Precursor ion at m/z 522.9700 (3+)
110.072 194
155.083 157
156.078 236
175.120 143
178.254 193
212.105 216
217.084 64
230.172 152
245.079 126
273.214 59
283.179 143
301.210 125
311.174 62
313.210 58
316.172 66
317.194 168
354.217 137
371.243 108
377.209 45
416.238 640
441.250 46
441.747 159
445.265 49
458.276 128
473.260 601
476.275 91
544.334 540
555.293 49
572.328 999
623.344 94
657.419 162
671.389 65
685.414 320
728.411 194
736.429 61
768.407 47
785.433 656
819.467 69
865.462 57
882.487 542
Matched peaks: int PG 155.083; y1 175.120; int PGG 212.105; whole tag 230.172; a1 273.214; b1 301.210; int PGGV 311.174; y3-NH3 354.217; y3 371.243; b2 416.238; y4-NH3 441.250; y9++ 441.747; a3 445.265; y4 458.276; b3 473.260; a4 544.334; b4 572.328; a5 657.419; y6 671.389; b5 685.414; y7 728.411; y8-NH3 768.407; y8 785.433; y9-NH3 865.462; y9 882.487
Possible sequences: {"(+229.16)-AN(+0.98)GVLPGGVNSPVR": "99%"}
Modified residues: a TMT 6/10/11-plex tag on the N-terminus and deamidation on N2
Molecular formula: C65[13C]4H116N19[15N]O21
Monoisotopic mass: 1565.8728 Da
Error: +9.8 ppm
Bonds covered: 11 of 13
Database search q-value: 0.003
Species: Desulfitobacterium hafniense
Observed mass: 1565.888 Da
Stretches of unproven order: V9-N10, P12-V13

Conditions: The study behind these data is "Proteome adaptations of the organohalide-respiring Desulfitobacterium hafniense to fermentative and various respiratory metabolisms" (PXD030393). The specimen is from Desulfitobacterium hafniense DCB-2. Experimental condition: strain: DCB-2; material: cells; extract: OFF-Gel peptide fraction; fraction: 10. The protein sample was treated with trypsin for digestion. For these measurements the instrument was Orbitrap Fusion Lumos and fragmentation was done by HCD.